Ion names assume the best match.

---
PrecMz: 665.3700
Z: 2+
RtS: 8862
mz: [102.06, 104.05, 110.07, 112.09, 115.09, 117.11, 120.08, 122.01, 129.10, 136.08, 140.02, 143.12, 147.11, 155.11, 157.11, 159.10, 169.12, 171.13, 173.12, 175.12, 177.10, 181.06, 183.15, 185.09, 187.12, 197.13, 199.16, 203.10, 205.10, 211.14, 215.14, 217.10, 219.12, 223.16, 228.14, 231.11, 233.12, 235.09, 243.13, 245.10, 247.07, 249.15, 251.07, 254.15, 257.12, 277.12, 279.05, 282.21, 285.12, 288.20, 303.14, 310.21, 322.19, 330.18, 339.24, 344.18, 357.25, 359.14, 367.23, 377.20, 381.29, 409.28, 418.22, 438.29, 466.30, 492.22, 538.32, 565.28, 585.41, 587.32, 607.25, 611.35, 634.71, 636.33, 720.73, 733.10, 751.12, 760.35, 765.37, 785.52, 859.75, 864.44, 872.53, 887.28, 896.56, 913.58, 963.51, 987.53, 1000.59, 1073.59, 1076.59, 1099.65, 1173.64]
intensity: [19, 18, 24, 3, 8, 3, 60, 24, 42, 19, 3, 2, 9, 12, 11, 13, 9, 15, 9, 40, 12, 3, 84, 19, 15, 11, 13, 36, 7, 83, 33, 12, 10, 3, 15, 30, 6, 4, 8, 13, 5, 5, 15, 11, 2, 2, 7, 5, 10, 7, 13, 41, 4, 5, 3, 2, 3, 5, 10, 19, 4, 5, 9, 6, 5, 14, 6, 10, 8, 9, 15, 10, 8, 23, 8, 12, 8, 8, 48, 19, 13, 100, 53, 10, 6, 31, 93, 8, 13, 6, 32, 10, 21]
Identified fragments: 102.06 = imm. E, 112.09 = imm. R-NH3, 120.08 = imm. F, 129.10 = a2, 157.11 = y1-H2O, 175.12 = y1, 254.15 = b3, 310.21 = internal VPL, 339.24 = a4, 344.18 = y2-NH3, 367.23 = b4, 409.28 = internal VPLV, 418.22 = y3, 466.30 = b5, 538.32 = internal PLVVE, 565.28 = y4, 587.32 = y10 2+, 636.33 = y5, 765.37 = y6, 864.44 = y7, 963.51 = y8, 1076.59 = y9, 1173.64 = y10
Possible identities: {"GVPLVVEAFGWR": "99%"}
Modified residues: none
Formula: C64H96N16O15
Error: +1.0 ppm
Backbone bonds with an ion: 9 of 11
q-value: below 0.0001
From protein: Phosphoenolpyruvate carboxykinase [GTP], mitochondrial (PCK2, P21642)
Location: 459-470
Organism: Gallus gallus
Residues whose order the peaks leave open: G1-V2, G10-W11

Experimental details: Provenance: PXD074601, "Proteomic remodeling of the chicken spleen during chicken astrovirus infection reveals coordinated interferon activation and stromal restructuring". The biological material was derived from Gallus gallus. Recorded for this sample: strain: specific-pathogen-free White Leghorn; material: spleen; time: 4 days post-infection. Peptides were produced with trypsin as the protease. The spectra were recorded on Q Exactive.